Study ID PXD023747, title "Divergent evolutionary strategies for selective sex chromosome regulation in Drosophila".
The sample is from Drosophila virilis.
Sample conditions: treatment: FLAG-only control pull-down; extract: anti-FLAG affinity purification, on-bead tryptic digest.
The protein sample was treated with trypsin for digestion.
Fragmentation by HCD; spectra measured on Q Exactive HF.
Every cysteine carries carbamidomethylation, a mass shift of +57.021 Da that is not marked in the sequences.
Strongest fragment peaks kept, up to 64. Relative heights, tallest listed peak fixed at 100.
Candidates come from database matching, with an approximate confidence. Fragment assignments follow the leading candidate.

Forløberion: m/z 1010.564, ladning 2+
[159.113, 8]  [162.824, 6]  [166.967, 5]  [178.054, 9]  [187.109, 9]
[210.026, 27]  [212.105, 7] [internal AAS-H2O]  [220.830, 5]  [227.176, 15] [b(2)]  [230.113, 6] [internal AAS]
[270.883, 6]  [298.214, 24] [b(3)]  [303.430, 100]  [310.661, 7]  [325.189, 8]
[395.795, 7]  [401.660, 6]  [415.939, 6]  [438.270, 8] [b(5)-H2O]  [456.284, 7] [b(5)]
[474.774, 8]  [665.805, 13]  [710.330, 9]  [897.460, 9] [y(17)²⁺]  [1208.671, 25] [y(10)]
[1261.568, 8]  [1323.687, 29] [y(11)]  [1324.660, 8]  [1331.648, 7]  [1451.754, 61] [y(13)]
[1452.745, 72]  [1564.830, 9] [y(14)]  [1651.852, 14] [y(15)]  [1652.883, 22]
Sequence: LLAASIGADSTYAQLLERK (90%)
Modified residues: none; Elemental formula: C89H150N24O29; Intensity explained: 38%; Cleavages seen: 7 of 18; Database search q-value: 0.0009; Protein: Exosome complex exonuclease RRP44 (Dvir\GJ23805, B4LXN5); Location: 798-816